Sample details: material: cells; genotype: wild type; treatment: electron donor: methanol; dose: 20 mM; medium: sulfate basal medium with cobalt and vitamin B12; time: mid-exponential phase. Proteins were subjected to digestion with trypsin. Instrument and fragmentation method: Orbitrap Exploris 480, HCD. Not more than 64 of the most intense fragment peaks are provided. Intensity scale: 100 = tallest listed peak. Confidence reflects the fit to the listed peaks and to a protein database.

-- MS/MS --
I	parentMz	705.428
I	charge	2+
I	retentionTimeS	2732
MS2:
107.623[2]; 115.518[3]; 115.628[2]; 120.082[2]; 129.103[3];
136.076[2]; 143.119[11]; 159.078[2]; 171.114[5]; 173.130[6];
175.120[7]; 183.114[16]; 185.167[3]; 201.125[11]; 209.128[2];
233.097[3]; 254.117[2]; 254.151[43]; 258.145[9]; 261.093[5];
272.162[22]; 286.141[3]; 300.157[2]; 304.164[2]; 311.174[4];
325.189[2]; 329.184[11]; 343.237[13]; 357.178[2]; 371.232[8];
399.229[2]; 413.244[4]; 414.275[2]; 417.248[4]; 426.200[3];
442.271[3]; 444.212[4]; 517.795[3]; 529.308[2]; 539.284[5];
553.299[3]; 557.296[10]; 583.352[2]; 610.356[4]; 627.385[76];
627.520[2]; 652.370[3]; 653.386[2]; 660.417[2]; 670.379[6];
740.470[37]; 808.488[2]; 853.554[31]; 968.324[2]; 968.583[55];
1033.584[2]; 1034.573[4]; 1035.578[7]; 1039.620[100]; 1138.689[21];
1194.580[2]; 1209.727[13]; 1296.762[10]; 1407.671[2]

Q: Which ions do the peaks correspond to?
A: 175.120: y1+, 304.164: y2+, 417.248: y3+, 627.385: y5+, 740.470: y6+, 853.554: y7+, 968.583: y8+, 1039.620: y9+, 1138.689: y10+, 1209.727: y11+, 1296.762: y12+, 201.125: b2+, 272.162: b3+, 371.232: b4+, 442.271: b5+, 557.296: b6+, 670.379: b7+, 610.356: y5-NH3+, 183.114: b2-H2O+, 254.151: b3-H2O+, 539.284: b6-H2O+, 652.370: b7-H2O+, 173.130: a2+, 343.237: a4+, 414.275: a5+, 143.119: internal AV-CO, 159.078: internal SA, 171.114: internal AV, 258.145: internal SAV, 286.141: internal VAD, 300.157: internal ADL, 329.184: internal SAVA, 357.178: internal AVAD, 399.229: internal VADL, 413.244: internal ADLL

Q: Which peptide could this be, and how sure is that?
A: ISAVADLLPILER (confidence 99%)